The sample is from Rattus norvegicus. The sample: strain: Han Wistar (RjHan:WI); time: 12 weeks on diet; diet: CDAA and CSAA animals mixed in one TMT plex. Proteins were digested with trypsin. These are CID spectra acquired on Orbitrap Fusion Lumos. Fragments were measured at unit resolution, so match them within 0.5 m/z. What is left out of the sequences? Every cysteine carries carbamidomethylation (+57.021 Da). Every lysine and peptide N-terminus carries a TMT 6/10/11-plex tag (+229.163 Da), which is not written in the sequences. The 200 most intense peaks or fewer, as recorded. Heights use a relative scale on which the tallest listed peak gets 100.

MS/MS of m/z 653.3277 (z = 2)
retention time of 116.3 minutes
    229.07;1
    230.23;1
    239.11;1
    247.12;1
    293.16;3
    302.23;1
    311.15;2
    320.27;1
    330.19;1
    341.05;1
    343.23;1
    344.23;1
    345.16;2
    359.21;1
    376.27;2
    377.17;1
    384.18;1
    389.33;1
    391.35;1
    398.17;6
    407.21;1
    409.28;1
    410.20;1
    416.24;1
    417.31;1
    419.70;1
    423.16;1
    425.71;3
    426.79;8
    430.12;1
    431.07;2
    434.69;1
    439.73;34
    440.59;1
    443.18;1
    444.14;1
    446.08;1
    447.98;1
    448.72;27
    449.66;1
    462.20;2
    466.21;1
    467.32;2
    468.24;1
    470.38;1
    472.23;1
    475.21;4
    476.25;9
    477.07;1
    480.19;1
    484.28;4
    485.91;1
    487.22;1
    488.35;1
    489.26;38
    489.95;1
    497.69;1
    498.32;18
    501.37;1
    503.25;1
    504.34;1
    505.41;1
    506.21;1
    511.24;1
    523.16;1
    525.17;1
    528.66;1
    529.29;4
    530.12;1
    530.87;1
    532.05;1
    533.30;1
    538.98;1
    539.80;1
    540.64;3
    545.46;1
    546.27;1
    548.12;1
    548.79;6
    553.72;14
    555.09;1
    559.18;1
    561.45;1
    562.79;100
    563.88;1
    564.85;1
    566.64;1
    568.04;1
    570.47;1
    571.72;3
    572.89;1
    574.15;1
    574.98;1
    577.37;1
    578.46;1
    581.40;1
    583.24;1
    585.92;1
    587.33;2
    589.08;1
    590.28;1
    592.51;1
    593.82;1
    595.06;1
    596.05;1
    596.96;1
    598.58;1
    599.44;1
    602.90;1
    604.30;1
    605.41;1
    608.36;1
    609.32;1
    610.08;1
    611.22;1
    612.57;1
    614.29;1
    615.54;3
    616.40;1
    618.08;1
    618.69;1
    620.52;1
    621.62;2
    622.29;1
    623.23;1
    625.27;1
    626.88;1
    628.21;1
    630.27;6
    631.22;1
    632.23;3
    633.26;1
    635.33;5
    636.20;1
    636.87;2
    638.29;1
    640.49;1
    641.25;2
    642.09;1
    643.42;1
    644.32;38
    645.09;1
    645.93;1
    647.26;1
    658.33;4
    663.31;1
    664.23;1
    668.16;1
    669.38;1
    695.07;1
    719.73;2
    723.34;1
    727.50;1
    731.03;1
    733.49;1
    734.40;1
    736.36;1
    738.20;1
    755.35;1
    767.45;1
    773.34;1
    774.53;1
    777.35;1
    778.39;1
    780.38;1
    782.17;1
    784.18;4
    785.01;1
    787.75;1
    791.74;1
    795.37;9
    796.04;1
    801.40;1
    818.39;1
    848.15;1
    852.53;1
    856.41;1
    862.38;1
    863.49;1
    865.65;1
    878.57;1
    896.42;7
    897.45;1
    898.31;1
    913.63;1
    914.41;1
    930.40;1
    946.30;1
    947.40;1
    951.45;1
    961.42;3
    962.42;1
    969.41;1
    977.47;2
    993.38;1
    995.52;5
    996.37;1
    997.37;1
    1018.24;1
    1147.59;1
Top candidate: DALEHTVEY
Chance of being right: 0.99
Modifications: only the fixed ones
Theoretical neutral mass: 1304.6451 Da
Error: -3.3 ppm
Matched intensity: 65%
Cleavages seen: 7 of 8
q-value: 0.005
Cleavage: one end was not made by the enzyme
Marked peaks:
293.16	y2-18
398.17	b2-18
439.73	b6-18^2
448.72	b6^2
489.26	b7-18^2
498.32	b7^2
529.29	b3
530.12	b3 isotope
553.72	b8-18^2
562.79	b8^2
630.27	y5-18
631.22	y5-18 isotope
644.32	parent-18^2
658.33	b4
795.37	b5
896.42	b6
897.45	b6 isotope
961.42	y8
962.42	y8 isotope
995.52	b7
996.37	b7 isotope